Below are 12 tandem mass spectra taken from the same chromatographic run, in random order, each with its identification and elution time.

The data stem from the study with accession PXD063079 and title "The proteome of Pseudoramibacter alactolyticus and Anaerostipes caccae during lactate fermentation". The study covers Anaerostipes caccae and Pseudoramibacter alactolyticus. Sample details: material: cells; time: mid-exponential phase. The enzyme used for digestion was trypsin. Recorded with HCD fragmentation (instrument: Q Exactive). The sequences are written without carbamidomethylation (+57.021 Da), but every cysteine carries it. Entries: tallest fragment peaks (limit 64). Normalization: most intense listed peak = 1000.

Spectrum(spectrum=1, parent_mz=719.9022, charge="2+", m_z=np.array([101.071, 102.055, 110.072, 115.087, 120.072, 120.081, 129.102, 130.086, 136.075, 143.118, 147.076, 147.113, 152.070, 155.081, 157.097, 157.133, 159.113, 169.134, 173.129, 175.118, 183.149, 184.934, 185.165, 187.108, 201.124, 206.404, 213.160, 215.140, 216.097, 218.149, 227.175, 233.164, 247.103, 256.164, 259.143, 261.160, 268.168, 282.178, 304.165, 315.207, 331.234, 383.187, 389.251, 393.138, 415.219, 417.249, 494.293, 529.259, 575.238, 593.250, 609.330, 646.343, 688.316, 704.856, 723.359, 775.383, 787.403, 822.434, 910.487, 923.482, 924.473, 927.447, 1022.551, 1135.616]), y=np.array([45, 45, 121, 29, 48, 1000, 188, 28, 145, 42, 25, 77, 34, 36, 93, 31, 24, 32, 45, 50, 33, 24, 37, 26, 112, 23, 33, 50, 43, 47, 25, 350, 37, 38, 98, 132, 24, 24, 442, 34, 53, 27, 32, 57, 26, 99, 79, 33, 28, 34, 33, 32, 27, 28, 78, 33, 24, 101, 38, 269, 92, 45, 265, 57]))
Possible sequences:
#1 GVFIVTVNDYLAK, 0.99
Fragment assignments: 120.081 = immonium F, 304.165 = b3, 233.164 = FI-CO internal, 923.482 = y8, 1022.551 = y9, 129.102 = a2, 136.075 = immonium Y, 261.160 = FI internal, 201.124 = y2-NH3, 822.434 = y7, 417.249 = b4, 157.097 = b2, 494.293 = y4, 723.359 = y6, 147.113 = y1, 393.138 = NDY internal, 331.234 = y3, 218.149 = y2, 185.165 = IV-CO internal, 213.160 = IV internal, 389.251 = a4, 130.086 = y1-NH3
Recorded at 48.6 min

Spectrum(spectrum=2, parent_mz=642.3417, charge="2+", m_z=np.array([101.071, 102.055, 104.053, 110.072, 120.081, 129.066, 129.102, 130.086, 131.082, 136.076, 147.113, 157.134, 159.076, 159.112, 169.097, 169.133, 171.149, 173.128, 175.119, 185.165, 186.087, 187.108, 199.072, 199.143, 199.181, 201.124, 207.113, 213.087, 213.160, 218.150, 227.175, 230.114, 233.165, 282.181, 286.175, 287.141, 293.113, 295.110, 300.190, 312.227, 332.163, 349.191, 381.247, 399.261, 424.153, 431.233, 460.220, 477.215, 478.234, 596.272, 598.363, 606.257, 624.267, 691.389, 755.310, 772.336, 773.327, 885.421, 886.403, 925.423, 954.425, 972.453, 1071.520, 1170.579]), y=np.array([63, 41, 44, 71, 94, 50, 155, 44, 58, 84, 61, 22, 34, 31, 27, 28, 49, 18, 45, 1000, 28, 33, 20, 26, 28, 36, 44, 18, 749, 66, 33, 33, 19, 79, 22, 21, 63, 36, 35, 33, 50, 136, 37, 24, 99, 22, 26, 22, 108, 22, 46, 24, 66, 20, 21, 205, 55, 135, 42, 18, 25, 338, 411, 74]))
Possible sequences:
#1 IVVSLMYEMAK, 0.99
Fragment assignments: 185.165 = a2, 213.160 = b2, 1071.520 = y9, 972.453 = y8, 772.336 = y6, 129.102 = y1-H2O, 349.191 = y3, 885.421 = y7, 478.234 = y4, 424.153 = MYE internal, 136.076 = immonium Y, 282.181 = VSL-H2O internal, 1170.579 = y10, 624.267 = y5-NH3, 218.150 = y2, 293.113 = YE internal, 147.113 = y1, 332.163 = y3-NH3, 171.149 = VV-CO internal, 104.053 = immonium M, 130.086 = y1-NH3, 102.055 = immonium E, 381.247 = b4-H2O, 295.110 = MY internal, 201.124 = y2-NH3, 300.190 = VSL internal, 187.108 = VS internal, 312.227 = b3, 159.112 = VS-CO internal, 169.097 = VS-H2O internal, 460.220 = y4-H2O, 199.143 = VV internal, 399.261 = b4, 431.233 = VSLM internal, 286.175 = VVS internal, 755.310 = y6-NH3
Recorded at 45.2 min

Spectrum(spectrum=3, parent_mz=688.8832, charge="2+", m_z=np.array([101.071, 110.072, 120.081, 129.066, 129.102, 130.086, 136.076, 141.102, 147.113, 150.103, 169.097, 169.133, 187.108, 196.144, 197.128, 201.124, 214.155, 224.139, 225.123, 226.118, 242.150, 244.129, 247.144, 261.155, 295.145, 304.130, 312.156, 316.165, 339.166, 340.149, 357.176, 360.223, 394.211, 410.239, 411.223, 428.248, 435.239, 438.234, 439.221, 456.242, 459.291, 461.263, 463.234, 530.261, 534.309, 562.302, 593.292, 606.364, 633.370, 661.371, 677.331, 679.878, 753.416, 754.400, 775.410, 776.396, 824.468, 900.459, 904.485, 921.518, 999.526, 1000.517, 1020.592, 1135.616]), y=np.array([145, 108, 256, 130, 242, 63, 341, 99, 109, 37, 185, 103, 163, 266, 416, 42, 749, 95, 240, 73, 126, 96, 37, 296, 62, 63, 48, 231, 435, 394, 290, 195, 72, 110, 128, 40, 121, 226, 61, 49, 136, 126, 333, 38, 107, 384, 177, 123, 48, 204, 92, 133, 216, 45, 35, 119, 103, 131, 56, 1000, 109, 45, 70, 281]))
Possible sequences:
#1 QIDVPAFFVVNK, 0.99
Fragment assignments: 921.518 = y8, 214.155 = a2, 339.166 = b3-H2O, 197.128 = VP internal, 340.149 = b3-NH3, 562.302 = PAFFV internal, 463.234 = PAFF internal, 261.155 = y2, 357.176 = b3, 1135.616 = y10, 120.081 = immonium F, 129.102 = y1-H2O, 225.123 = b2-NH3, 316.165 = PAF internal, 438.234 = b4-H2O, 661.371 = PAFFVV internal, 360.223 = y3, 169.097 = PA internal, 101.071 = a1, 459.291 = y4, 679.878 = parent-H2O++, 900.459 = b8-H2O, 461.263 = y8++, 242.150 = b2, 606.364 = y5, 147.113 = y1, 999.526 = b9-H2O, 169.133 = VP-CO internal, 824.468 = y7, 141.102 = PA-CO internal, 244.129 = y2-NH3, 224.139 = b2-H2O, 394.211 = FFV internal, 1020.592 = y9, 130.086 = y1-NH3, 295.145 = FF internal, 439.221 = b4-NH3, 904.485 = y8-NH3, 456.242 = b4, 312.156 = DVP internal, 1000.517 = b9-NH3, 428.248 = a4, 247.144 = FV internal
Recorded at 50.4 min

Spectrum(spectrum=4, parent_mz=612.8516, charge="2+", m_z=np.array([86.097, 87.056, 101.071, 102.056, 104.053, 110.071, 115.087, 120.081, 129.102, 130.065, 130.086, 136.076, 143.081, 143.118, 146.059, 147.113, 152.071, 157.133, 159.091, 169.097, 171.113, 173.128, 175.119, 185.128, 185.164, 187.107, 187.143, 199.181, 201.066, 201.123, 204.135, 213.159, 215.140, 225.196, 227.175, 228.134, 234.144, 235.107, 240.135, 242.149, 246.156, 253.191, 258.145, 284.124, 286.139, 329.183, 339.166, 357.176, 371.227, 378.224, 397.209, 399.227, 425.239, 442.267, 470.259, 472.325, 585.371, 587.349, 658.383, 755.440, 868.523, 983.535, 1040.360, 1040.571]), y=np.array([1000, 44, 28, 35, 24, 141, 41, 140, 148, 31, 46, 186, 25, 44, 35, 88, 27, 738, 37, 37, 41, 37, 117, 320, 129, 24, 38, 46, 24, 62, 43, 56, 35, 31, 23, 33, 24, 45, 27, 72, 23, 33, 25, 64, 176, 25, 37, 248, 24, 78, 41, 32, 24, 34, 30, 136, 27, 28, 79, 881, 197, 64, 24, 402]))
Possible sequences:
#1 AIGDLPADLIAR, 0.99
Fragment assignments: 86.097 = immonium L/I, 755.440 = y7, 157.133 = a2, 1040.571 = y10, 185.128 = b2, 357.176 = b4, 868.523 = y8, 286.139 = IGD internal, 472.325 = y4, 175.119 = y1, 658.383 = y6, 378.224 = y7++, 242.149 = b3, 284.124 = PAD internal, 199.181 = LI-CO internal, 143.118 = IG-CO internal, 171.113 = IG internal, 397.209 = DLPA internal, 169.097 = PA internal, 339.166 = b4-H2O, 442.267 = a5, 470.259 = b5, 587.349 = y5, 329.183 = a4, 246.156 = y2, 227.175 = LI internal
Recorded at 42.6 min

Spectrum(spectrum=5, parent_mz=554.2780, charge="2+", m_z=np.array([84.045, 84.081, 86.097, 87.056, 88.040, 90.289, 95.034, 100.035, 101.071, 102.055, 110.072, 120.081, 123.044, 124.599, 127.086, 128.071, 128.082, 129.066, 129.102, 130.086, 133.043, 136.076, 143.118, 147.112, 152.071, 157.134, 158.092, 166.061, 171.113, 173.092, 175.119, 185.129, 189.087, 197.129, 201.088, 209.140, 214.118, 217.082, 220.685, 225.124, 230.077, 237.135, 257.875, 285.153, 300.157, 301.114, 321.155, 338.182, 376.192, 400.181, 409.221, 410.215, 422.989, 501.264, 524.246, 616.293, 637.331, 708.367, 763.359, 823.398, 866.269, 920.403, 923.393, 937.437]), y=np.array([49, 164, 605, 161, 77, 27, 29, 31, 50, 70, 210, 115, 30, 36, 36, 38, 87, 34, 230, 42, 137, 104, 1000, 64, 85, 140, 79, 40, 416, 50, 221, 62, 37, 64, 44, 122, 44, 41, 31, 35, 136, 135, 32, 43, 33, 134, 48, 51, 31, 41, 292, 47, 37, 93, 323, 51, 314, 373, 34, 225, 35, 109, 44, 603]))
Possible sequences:
#1 AVNDALDAYR, 0.99
Fragment assignments: 143.118 = a2, 86.097 = immonium L/I, 937.437 = y8, 171.113 = b2, 708.367 = y6, 524.246 = y4, 637.331 = y5, 409.221 = y3, 823.398 = y7, 175.119 = y1, 87.056 = immonium N, 157.134 = AL-CO internal, 230.077 = ND internal, 301.114 = NDA internal, 920.403 = y8-NH3, 136.076 = immonium Y, 158.092 = y1-NH3, 88.040 = immonium D, 185.129 = AL internal, 338.182 = y2, 321.155 = y2-NH3, 214.118 = VN internal, 285.153 = b3, 400.181 = b4, 300.157 = DAL internal
Recorded at 22.9 min

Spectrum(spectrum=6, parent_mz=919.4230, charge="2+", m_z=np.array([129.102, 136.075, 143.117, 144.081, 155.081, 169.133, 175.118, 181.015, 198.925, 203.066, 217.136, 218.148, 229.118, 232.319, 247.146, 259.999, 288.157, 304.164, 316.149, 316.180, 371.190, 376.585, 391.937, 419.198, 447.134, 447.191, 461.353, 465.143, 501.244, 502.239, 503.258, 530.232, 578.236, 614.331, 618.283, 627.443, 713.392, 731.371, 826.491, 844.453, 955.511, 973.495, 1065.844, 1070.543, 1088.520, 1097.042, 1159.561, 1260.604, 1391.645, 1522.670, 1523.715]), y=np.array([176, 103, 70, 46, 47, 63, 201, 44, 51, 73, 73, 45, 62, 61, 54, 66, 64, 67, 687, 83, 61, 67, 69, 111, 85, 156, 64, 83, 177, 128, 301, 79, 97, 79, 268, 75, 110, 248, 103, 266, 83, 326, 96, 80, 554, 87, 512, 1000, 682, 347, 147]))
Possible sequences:
#1 SDIMMTADELLDQAER, 0.99
Fragment assignments: 1260.604 = y11, 316.149 = b3, 1391.645 = y12, 1088.520 = y9, 1159.561 = y10, 1522.670 = y13, 973.495 = y8, 503.258 = y4, 618.283 = y5, 844.453 = y7, 731.371 = y6, 175.118 = y1, 447.191 = b4, 419.198 = a4, 578.236 = b5, 203.066 = b2, 304.164 = y2, 288.157 = a3, 229.118 = DI internal
Recorded at 57.8 min

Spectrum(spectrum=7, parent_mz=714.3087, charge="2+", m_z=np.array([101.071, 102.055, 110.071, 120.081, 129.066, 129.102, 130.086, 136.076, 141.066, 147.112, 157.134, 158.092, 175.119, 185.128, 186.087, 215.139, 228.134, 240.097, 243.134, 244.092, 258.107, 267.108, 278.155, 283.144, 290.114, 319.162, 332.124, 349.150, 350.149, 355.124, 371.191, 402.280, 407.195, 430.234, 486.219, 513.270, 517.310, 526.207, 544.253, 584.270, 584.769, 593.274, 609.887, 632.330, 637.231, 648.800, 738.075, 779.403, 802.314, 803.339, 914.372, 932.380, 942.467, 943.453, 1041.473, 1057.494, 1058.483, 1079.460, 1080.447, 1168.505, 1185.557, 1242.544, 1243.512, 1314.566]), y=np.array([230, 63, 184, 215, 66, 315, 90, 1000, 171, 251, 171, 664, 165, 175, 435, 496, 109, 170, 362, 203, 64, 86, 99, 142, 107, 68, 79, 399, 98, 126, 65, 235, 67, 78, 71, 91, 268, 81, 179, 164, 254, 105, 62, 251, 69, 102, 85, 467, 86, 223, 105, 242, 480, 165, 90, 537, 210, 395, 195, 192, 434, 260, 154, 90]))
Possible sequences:
#1 NAYFECVHEMK, 0.99
Fragment assignments: 136.076 = immonium Y, 158.092 = a2, 186.087 = b2, 349.150 = b3, 1079.460 = y8, 129.102 = y1-H2O, 147.112 = y1, 120.081 = immonium F, 110.071 = immonium H, 544.253 = y4, 278.155 = y2, 130.086 = y1-NH3, 526.207 = ECVH internal, 332.124 = b3-NH3, 407.195 = y3, 102.055 = immonium E
Probable co-eluting peptide: LEQDYFDDKVR (2+, m/z 714.34): 175.119 = y1, 243.134 = b2, 371.191 = b3, 402.280 = y3, 486.219 = b4, 517.310 = y4, 632.330 = y5, 779.403 = y6, 942.467 = y7, 1057.494 = y8, 1185.557 = y9
Recorded at 23.3 min

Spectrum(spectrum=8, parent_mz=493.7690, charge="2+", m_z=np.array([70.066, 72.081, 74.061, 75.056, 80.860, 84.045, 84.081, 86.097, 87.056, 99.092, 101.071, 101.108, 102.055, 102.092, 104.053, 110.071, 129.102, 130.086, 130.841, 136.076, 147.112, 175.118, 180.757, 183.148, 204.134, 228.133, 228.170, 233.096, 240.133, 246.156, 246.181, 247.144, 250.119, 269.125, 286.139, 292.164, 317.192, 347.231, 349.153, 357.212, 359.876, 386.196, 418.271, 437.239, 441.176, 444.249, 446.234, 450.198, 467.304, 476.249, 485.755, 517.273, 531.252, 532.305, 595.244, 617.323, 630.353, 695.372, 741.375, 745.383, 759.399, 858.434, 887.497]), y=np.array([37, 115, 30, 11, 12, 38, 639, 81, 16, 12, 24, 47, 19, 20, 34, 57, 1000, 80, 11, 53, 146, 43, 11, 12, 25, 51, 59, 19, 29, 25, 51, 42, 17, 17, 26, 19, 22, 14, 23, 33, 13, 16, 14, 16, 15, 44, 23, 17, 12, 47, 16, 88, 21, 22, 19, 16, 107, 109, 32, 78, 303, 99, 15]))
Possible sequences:
#1 KYYNATVK, 0.99
Fragment assignments: 129.102 = y1-H2O, 84.081 = immonium K-NH3, 147.112 = y1, 72.081 = immonium V, 695.372 = y6, 858.434 = y7, 130.086 = y1-NH3, 136.076 = immonium Y, 246.181 = y2, 101.108 = a1, 74.061 = immonium T, 532.305 = y5, 292.164 = b2, 87.056 = immonium N, 418.271 = y4, 347.231 = y3
Probable co-eluting peptide: VKELAEAAR (2+, m/z 493.79): 175.118 = y1, 228.170 = b2, 246.156 = y2, 317.192 = y3, 357.212 = b3, 446.234 = y4, 517.273 = y5, 630.353 = y6, 759.399 = y7, 887.497 = y8
Recorded at 15.3 min

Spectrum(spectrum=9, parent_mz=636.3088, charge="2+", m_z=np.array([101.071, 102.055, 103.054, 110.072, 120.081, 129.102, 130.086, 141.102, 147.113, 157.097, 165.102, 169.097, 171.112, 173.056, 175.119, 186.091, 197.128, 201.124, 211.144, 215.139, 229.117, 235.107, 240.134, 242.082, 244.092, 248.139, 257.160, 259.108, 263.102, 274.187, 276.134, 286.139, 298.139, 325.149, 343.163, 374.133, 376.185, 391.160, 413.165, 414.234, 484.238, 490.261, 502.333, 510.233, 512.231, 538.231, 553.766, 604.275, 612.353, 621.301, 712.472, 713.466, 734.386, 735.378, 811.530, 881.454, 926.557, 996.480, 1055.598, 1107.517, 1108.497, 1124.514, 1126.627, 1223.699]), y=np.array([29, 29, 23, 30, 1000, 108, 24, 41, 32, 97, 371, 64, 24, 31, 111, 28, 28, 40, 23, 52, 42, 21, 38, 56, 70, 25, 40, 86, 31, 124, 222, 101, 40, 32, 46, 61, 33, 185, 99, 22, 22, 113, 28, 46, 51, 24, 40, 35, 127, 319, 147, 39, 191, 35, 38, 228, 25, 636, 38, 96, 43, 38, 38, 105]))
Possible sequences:
#1 FQDFIMSEVR, 0.99
Fragment assignments: 120.081 = immonium F, 996.480 = y8, 621.301 = y5, 881.454 = y7, 276.134 = b2, 734.386 = y6, 391.160 = b3, 274.187 = y2, 490.261 = y4, 175.119 = y1, 1107.517 = y9-NH3, 259.108 = b2-NH3, 244.092 = QD internal, 374.133 = b3-NH3, 510.233 = a4, 229.117 = EV internal, 201.124 = EV-CO internal, 553.766 = y9-H2O++, 257.160 = y2-NH3, 604.275 = y5-NH3, 376.185 = DFI internal, 263.102 = DF internal, 102.055 = immonium E, 101.071 = immonium Q, 248.139 = a2, 538.231 = b4, 235.107 = DF-CO internal
Recorded at 39.9 min

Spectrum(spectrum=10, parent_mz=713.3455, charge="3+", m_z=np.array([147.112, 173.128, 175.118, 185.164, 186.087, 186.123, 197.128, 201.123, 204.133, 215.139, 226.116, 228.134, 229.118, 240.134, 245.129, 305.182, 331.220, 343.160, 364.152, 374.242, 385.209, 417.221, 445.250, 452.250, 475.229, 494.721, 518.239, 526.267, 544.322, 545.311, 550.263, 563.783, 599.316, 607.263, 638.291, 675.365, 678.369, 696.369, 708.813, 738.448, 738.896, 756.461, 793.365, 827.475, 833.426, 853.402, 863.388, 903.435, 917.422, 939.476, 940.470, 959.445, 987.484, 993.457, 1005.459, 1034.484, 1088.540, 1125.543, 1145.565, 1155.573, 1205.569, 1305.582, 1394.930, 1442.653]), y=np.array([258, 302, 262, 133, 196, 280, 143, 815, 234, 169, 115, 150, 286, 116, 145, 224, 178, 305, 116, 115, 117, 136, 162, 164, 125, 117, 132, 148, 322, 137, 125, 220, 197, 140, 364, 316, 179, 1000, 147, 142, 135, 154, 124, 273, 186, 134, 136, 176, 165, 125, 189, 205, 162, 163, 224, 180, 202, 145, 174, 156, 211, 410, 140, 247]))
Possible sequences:
#1 SELRVEICSACHPFFTGK, 0.99
Fragment assignments: 696.369 = y6, 1305.582 = b11, 186.123 = y2-H2O, 827.475 = b7, 147.112 = y1, 1442.653 = b12, 204.133 = y2, 305.182 = y3, 959.445 = b16-NH3++, 599.316 = y5, 833.426 = y7, 678.369 = y6-H2O, 1145.565 = b10, 917.422 = b15++, 452.250 = y4, 993.457 = y8, 987.484 = b8, 417.221 = y7++, 550.263 = PFFTG internal
Recorded at 35.3 min

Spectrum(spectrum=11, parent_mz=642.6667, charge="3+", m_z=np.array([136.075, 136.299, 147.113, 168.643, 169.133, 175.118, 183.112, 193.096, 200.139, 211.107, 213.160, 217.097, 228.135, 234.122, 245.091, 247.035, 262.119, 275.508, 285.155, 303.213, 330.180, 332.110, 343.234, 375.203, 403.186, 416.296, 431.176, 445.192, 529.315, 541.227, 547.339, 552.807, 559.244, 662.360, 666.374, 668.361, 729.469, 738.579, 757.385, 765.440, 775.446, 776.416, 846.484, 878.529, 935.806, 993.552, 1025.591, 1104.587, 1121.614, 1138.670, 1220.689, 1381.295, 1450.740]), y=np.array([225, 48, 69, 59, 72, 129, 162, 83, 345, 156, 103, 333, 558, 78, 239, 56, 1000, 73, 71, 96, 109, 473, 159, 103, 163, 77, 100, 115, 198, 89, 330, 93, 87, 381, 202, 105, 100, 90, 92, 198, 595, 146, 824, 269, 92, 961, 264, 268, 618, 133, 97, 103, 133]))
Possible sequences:
#1 FNITDDVQFALDMLKR, 0.99
Fragment assignments: 262.119 = b2, 993.552 = y8, 846.484 = y7, 1121.614 = y9, 775.446 = y6, 228.135 = NI internal, 332.110 = TDD internal, 662.360 = y5, 200.139 = y3-NH3++, 547.339 = y4, 1104.587 = y9-NH3, 245.091 = b2-NH3, 1450.740 = y12, 175.118 = y1, 445.192 = ITDD internal, 668.361 = y11++, 375.203 = b3, 431.176 = TDDV internal, 1220.689 = y10, 303.213 = y2, 552.807 = y9-NH3++, 234.122 = a2, 416.296 = y3
Recorded at 72.6 min

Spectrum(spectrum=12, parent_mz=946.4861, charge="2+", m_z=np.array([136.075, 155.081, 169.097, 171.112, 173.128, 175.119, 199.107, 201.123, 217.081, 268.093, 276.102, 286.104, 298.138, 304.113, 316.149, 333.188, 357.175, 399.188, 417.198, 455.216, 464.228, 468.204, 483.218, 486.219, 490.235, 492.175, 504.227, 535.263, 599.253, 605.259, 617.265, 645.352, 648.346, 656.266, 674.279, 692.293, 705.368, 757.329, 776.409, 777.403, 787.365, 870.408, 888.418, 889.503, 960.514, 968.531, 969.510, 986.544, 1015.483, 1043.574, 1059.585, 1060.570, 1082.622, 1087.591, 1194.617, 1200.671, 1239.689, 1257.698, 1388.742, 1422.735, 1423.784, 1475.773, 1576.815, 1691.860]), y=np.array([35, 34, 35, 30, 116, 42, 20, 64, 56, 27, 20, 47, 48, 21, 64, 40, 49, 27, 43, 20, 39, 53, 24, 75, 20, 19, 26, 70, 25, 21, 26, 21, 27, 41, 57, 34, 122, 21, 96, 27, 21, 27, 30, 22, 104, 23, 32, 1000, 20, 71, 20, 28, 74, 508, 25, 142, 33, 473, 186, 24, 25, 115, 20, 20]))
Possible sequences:
#1 SIDTSMGLTPLAGLAMGTR, 0.99
Fragment assignments: 986.544 = y10, 1087.591 = y11, 1257.698 = y13, 1388.742 = y14, 1200.671 = y12, 705.368 = y7, 173.128 = a2, 1475.773 = y15, 776.409 = y8, 486.219 = b5-H2O, 535.263 = y5, 316.149 = b3, 201.123 = b2, 674.279 = b7-H2O, 217.081 = DT internal, 298.138 = b3-H2O, 286.104 = DTS-H2O internal, 417.198 = b4, 175.119 = y1, 333.188 = y3, 464.228 = y4, 692.293 = b7, 1239.689 = y13-H2O, 969.510 = y10-NH3, 888.418 = b9-H2O, 171.112 = GL internal, 648.346 = y6, 399.188 = b4-H2O, 504.227 = b5, 617.265 = b6-H2O, 968.531 = y10-H2O, 889.503 = y9, 304.113 = DTS internal, 787.365 = b8-H2O, 199.107 = TP internal, 1576.815 = y16, 1691.860 = y17, 276.102 = SMG internal
Recorded at 55.1 min